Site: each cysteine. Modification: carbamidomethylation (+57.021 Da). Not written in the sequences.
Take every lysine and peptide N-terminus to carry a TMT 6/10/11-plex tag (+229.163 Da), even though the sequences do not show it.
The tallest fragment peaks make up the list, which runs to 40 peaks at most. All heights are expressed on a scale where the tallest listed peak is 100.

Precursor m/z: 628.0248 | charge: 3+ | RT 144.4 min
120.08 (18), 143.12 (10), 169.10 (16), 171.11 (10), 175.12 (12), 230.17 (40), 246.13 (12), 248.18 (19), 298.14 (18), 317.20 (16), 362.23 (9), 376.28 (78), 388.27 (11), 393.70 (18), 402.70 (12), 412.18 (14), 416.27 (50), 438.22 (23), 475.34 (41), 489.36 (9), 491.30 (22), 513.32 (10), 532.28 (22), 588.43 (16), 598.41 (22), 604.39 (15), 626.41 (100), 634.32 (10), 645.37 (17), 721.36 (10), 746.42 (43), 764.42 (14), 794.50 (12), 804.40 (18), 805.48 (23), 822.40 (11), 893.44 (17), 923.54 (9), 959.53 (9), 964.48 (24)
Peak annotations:
y(1) +R: 175.12
y(5): 532.28
y(6) +I: 645.37
y(7) +T: 746.42
y(9) +NV: 959.53
b(1) +S: 317.20
b(2) +V: 416.27
b(3) +P: 513.32
b(4) +L: 626.41
b(6) +PA: 794.50
b(7) +E: 923.54
a(2): 388.27
a(4): 598.41
internal PAE: 298.14
internal PAEN: 412.18
whole tag: 230.17
Possible sequences:
1. SVPLPAENVTITAGQR - 99%
Error: +0.2 ppm | Bond coverage: 10 of 15 | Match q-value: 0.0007 | Source protein: Ubiquitin-associated protein 2-like (UBAP2L, Q14157) | Location: 266-281 | Protein's organism: Homo sapiens

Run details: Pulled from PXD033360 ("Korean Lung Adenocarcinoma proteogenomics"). Species: Homo sapiens. Conditions of this sample: material: lung tissue; clinical group: never-smoker lung adenocarcinoma without EGFR or ALK alteration; extract: tryptic peptides, high-pH reversed-phase fraction, global proteome; fraction: 18. The peptides result from digestion with trypsin. Instrument: Q Exactive (fragmentation by HCD).